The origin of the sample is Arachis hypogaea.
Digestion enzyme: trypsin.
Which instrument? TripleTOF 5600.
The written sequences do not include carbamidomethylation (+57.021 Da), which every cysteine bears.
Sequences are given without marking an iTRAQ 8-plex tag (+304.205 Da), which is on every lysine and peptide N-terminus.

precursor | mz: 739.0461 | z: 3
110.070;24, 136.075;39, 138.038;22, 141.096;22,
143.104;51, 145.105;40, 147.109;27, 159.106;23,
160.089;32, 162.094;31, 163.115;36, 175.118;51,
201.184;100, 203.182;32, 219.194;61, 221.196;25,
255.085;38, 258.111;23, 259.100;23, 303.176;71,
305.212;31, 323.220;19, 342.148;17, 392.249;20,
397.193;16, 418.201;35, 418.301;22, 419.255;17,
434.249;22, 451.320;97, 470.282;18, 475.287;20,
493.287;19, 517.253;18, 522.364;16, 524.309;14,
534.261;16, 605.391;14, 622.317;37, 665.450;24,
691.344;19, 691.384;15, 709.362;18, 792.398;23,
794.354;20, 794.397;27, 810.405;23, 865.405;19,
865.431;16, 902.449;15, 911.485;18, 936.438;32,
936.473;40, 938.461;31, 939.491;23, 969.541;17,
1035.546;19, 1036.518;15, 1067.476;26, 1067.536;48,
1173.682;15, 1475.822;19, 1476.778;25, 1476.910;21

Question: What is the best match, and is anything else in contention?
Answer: STESTQELVAANYVDQR - 99%

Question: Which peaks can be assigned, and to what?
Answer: [(136.075, "imm Y"), (175.118, "y1"), (303.176, "y2"), (305.212, "cleaved tag"), (392.249, "b1"), (418.201, "y3"), (475.287, "b2-H2O"), (493.287, "b2"), (691.344, "b4-H2O"), (709.362, "b4"), (792.398, "b5-H2O"), (810.405, "b5"), (865.405, "y7"), (936.438, "y8"), (938.461, "b6")]

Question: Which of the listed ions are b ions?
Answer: b1, b2, b4, b5 and b6.

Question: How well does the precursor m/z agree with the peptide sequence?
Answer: Since the calculated m/z is 739.0430, the error works out to +4.2 ppm.

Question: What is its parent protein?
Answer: GPI transamidase component PIG-T (Ahy_A09g045688, A0A445BMY2), residues 405 to 421.